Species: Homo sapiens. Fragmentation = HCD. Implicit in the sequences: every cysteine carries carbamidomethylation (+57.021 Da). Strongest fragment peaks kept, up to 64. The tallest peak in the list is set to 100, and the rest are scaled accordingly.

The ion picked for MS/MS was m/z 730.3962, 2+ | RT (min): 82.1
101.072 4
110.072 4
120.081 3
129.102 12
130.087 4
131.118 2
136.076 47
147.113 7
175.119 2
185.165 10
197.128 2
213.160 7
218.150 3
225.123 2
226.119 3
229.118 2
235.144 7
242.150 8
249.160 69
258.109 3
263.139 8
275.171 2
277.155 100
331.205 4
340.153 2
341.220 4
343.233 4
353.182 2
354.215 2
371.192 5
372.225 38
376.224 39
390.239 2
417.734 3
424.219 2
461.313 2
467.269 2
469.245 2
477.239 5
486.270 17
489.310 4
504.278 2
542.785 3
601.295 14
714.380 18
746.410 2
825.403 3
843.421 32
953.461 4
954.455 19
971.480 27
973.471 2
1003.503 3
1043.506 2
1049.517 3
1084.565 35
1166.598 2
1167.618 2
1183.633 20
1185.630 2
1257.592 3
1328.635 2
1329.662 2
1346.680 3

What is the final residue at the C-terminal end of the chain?
K, lysine.

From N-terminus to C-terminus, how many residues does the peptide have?
The peptide has 13 residues.

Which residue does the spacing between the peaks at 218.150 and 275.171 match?
That is a gap of 57.021, so it matches glycine (G) (residue mass 57.021).

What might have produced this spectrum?
IYVLQELDNPGAK
Estimated confidence: almost certain
Close rivals: none in contention

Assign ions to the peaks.
147.113 = y1, 218.150 = y2, 275.171 = y3, 372.225 = y4, 486.270 = y5, 601.295 = y6, 714.380 = y7, 843.421 = y8, 971.480 = y9, 1084.565 = y10, 542.785 = y10(2+), 1183.633 = y11, 277.155 = b2, 376.224 = b3, 489.310 = b4, 746.410 = b6, 129.102 = y1-18, 130.087 = y1-17, 354.215 = y4-18, 469.245 = y5-17, 825.403 = y8-18, 953.461 = y9-18, 954.455 = y9-17, 477.239 = y9-18(2+), 1166.598 = y11-17, 1329.662 = y12-17, 249.160 = a2, 461.313 = a4, 185.165 = int VL-28, 213.160 = int VL, 226.119 = int PGA, 229.118 = int LD, 235.144 = int YV-28, 242.150 = int LQ, 258.109 = int QE, 263.139 = int YV, 341.220 = int VLQ, 353.182 = int LQE-18, 371.192 = int LQE, 101.072 = immonium Q, 136.076 = immonium Y

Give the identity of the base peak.
You are looking at b2 at m/z 277.155, which corresponds to the first 2 residues (IY), charge 1+.